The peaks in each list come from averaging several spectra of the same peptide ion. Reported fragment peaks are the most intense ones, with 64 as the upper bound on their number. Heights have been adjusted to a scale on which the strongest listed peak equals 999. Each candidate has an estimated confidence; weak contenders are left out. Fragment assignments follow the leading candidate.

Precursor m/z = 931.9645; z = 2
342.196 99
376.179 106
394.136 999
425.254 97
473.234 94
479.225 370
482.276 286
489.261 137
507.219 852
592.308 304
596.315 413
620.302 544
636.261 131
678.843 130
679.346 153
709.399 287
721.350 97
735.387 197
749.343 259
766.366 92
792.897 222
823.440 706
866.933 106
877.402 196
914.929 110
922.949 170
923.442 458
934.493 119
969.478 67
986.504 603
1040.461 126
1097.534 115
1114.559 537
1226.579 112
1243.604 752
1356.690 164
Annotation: [(342.196, "DLI internal"), (376.179, "FDL internal"), (394.136, "b3"), (425.254, "y3"), (479.225, "a4"), (482.276, "y4"), (489.261, "FDLI internal"), (507.219, "b4"), (592.308, "a5"), (596.315, "y5"), (620.302, "b5"), (678.843, "y11^2+"), (679.346, "y11^2+ 13C"), (709.399, "y6"), (721.350, "a6"), (735.387, "y12^2+"), (749.343, "b6"), (792.897, "y13^2+"), (823.440, "y7"), (877.402, "b7"), (922.949, "precursor-H2O^2+"), (923.442, "precursor-NH3^2+"), (969.478, "y8-NH3"), (986.504, "y8"), (1040.461, "b8"), (1097.534, "y9-NH3"), (1114.559, "y9"), (1226.579, "y10-NH3"), (1243.604, "y10"), (1356.690, "y11")]
Candidate: MFDLIEQYNLNGHIR
Estimated confidence: almost certain
Mods: none | Elemental formula: C83H127N23O24S | Matched intensity: 94% | Backbone bonds with an ion: 11 of 14 | Source protein: Sucrose synthase 2 (SUS1, P49036) | Residues: 632-646 | Order not shown by the fragments: M1-F2, H13-R15

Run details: The sample was obtained from Zea mays. Which fragmentation method? CID.